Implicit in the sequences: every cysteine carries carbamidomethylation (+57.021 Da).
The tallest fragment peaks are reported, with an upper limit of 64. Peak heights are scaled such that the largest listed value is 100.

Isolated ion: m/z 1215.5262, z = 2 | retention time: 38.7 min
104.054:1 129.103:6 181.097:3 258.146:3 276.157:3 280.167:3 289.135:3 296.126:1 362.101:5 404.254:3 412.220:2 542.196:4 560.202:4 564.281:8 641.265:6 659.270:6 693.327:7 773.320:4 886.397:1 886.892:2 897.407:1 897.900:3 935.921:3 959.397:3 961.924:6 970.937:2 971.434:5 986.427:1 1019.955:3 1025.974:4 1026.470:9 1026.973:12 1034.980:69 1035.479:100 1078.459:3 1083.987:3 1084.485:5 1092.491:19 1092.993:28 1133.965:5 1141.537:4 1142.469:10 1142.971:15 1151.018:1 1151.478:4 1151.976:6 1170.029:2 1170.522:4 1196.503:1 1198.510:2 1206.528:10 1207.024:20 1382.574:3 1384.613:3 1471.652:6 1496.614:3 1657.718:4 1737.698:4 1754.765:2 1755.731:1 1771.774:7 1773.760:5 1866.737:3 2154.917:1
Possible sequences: {"MDDPTVNWSNERYEECKEK": "99%"}
Error: +4.7 ppm
Cleavages seen: 14 of 18
Source protein: Eukaryotic peptide chain release factor GTP-binding subunit ERF3A (GSPT1, P15170)
Species: Homo sapiens
Order not fixed by the main ion series: M1-D2, N10-E11, R12-E14
What each peak is:
y16++ isotope	1035.479
y16++	1034.980
y17++ isotope	1092.993
parent-NH3++	1207.024
y17++	1092.491
b18++ isotope	1142.971
y16-NH3++ isotope	1026.973
parent-H2O++	1206.528
b18++	1142.469
y16-NH3++	1026.470
y4	564.281
y13	1771.774
y5	693.327
y1-H2O	129.103
y11	1471.652
b6	659.270
b6-H2O	641.265
y17-NH3++ isotope	1084.485
b18-NH3++	1133.965
b3	362.101
b5	560.202
b5-H2O	542.196
y8	1141.537
y12	1657.718
b7	773.320
y16-H2O++	1025.974
b14	1737.698
y3	404.254
y17-NH3++	1083.987
y2	276.157
y14++	935.921
b15	1866.737
y10	1384.613
y2-H2O	258.146
b8	959.397
int CK	289.135
y13++ isotope	886.892
int PTVN	412.220
y13-NH3	1754.765
y13++	886.397
imm(M)	104.054
b17	2154.917
y15++	986.427

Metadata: Sampled organism(s): Homo sapiens. Sample conditions: extract: whole proteome; method: triplex SILAC (light/medium/heavy), basic reversed-phase fractionation, Q Exactive; silac mix: light DMSO, medium lenalidomide 1 uM, heavy lenalidomide 10 uM; fraction: 13. Peptides were generated by digestion with trypsin. Fragmentation was carried out by HCD.